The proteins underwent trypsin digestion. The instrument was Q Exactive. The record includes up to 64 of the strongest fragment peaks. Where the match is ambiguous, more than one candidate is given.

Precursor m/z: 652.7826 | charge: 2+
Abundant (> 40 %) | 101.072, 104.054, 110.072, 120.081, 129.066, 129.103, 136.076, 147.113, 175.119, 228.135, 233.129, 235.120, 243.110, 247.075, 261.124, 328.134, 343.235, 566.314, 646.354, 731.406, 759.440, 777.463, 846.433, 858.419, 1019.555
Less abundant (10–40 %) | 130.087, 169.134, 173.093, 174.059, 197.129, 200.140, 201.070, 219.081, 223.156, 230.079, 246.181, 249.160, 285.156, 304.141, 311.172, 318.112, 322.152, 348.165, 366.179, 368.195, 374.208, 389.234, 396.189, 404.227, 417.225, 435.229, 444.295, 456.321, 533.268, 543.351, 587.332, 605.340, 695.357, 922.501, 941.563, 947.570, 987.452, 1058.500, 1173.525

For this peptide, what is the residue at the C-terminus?
Arginine, i.e. R.

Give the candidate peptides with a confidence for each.
MDAEYEMFLR (secure, 99%)

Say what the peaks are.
[(247.075, "b2"), (104.054, "immonium M"), (175.119, "y1"), (136.076, "immonium Y"), (858.419, "y6"), (566.314, "y4"), (120.081, "immonium F"), (695.357, "y5"), (318.112, "b3"), (1058.500, "y8"), (219.081, "a2"), (1173.525, "y9")]

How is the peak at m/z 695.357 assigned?
m/z 695.357: y5, the last 5 residues (EMFLR), charge 1+.

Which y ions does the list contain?
y1, y4, y5, y6, y8 and y9.